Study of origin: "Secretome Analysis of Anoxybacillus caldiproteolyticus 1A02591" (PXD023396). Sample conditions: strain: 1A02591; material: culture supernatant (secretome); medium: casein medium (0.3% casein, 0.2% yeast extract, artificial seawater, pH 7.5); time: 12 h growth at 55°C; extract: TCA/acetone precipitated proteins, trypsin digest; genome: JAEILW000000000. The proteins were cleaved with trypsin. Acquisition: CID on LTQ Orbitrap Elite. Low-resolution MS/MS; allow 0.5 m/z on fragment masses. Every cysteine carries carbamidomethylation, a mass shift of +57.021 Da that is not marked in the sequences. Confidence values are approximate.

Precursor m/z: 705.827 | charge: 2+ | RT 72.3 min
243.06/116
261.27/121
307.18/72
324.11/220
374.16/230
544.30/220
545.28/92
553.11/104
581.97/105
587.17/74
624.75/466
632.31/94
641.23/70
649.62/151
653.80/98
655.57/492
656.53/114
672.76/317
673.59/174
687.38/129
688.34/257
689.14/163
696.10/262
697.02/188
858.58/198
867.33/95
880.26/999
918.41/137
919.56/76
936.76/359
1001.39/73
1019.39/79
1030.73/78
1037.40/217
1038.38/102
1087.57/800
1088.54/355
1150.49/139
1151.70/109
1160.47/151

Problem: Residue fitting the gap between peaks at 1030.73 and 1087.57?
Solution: The gap is 56.84, which matches glycine (G), residue mass 57.02.

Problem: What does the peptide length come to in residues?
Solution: 12 residues.

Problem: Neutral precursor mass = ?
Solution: Neutral mass = 2 × (m/z − 1.00728) = 1409.639 Da.

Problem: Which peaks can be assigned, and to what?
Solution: 261.27 -> y2 +NK, 374.16 -> y3 +I, 544.30 -> y5 +GI, 858.58 -> y7 +WQ, 1030.73 -> y9 +GD, 1087.57 -> y10 +G, 624.75 -> y11++ +C, 324.11 -> b2 +YC, 553.11 -> b5 +GGD, 867.33 -> b7 +WQ, 1037.40 -> b9 +GI, 1150.49 -> b10 +I, 243.06 -> y2-H2O, 307.18 -> b2-NH3, 1019.39 -> b9-H2O, 545.28 -> y5 isotope, 1038.38 -> b9 isotope, 1088.54 -> y10 isotope

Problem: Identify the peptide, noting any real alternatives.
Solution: YCGGDWQGIINK [very strong]

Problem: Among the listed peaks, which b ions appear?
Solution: b2, b5, b7, b9 and b10.

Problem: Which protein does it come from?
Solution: Cyclomaltodextrin glucanotransferase (HNR31_000327, A0A7V9Z401), residues 77 to 88; it is shared, with other genes numbering 1.

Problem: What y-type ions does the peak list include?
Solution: y2, y3, y5, y7, y9, y10 and y11.

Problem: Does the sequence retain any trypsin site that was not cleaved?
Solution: None.